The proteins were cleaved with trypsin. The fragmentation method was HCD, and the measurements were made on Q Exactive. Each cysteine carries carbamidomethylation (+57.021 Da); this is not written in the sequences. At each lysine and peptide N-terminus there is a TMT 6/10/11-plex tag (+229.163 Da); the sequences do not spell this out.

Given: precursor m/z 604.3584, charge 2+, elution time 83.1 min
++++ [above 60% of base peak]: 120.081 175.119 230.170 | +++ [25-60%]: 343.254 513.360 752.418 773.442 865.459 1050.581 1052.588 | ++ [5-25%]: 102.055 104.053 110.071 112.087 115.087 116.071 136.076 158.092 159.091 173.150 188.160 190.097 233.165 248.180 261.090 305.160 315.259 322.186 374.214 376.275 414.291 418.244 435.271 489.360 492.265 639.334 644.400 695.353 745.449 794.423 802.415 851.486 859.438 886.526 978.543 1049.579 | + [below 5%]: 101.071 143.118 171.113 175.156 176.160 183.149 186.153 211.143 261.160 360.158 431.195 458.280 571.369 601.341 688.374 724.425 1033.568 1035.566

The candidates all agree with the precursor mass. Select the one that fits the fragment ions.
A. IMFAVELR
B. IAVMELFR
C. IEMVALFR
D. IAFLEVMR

IAVMELFR (B). A count of matched b and y ions gives 3 for A, 12 for B, 7 for C and 5 for D.

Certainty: near certain, 99%
Marked peaks:
- 175.119: y1
- 322.186: y2
- 435.271: y3
- 695.353: y5
- 794.423: y6
- 865.459: y7
- 343.254: b1
- 414.291: b2
- 513.360: b3
- 644.400: b4
- 773.442: b5
- 886.526: b6
- 158.092: y1-NH3
- 305.160: y2-NH3
- 418.244: y3-NH3
- 315.259: a1
- 745.449: a5
- 143.118: int AV-CO
- 171.113: int AV
- 233.165: int LF-CO
- 261.090: int ME
- 261.160: int LF
- 360.158: int VME
- 431.195: int AVME
- 102.055: E immonium
- 104.053: M immonium
- 112.087: R-NH3 immonium
- 120.081: F immonium
- 230.170: whole tag